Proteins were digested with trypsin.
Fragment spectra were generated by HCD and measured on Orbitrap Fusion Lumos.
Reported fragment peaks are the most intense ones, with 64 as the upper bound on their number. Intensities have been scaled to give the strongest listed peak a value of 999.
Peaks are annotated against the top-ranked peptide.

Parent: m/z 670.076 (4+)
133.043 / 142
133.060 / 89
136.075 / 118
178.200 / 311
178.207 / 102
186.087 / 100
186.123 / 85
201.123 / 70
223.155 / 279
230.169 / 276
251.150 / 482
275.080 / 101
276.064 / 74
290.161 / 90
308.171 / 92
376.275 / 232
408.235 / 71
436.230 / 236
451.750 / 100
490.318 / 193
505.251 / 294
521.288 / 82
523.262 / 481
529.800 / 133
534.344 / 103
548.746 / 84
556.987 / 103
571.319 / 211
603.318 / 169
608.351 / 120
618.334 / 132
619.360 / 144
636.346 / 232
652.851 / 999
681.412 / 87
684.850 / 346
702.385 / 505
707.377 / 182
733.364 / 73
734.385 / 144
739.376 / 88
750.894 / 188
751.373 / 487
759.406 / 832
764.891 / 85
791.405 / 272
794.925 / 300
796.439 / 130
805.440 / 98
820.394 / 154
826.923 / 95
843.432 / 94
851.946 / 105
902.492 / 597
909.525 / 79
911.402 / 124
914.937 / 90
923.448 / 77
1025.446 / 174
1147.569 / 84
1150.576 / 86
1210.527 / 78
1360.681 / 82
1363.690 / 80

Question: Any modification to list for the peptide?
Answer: Yes, it has carbamidomethylation on C8, oxidation on M14 and a TMT 6/10/11-plex tag on K20.

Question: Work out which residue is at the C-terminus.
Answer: K, that is, lysine.

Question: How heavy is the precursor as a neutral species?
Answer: 2676.275 Da, calculated as (m/z − 1.00728) × 4.

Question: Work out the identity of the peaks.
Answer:
133.043  immonium C(cam)
136.075  immonium Y
186.087  GQ internal
201.123  SL internal
223.155  a(2)
230.169  intact tag
251.150  b(2)
275.080  C(cam)N internal
276.064  DC(cam) internal
290.161  b(3)-H2O
308.171  b(3)
376.275  y(1)
408.235  a(4)
436.230  b(4)
451.750  y(5)^2
490.318  y(2)
505.251  b(5)-H2O
521.288  y(6)-NH3^2
523.262  b(5)
529.800  y(6)^2
548.746  b(10)^2
571.319  y(7)-CH4SO^2
603.318  y(7)^2
608.351  a(6)
618.334  b(6)-H2O
619.360  y(3)
636.346  b(6)
652.851  y(8)-CH4SO^2
684.850  y(8)^2
702.385  y(9)-CH4SO^2
733.364  b(7)-H2O
734.385  y(9)^2
751.373  b(7)
759.406  y(10)-CH4SO^2
791.405  y(10)^2
794.925  y(11)-CH4SO^2
805.440  y(4)
826.923  y(11)^2
902.492  y(5)
911.402  b(8)
1025.446  b(9)
1210.527  b(11)

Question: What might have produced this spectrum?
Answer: HLGQSLDC(cam)NANVYM(ox)RPWENK(tmt) (confidence 0.99)

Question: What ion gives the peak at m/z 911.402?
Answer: m/z 911.402 = b(8); the first 8 residues (HLGQSLDC), charge 1+.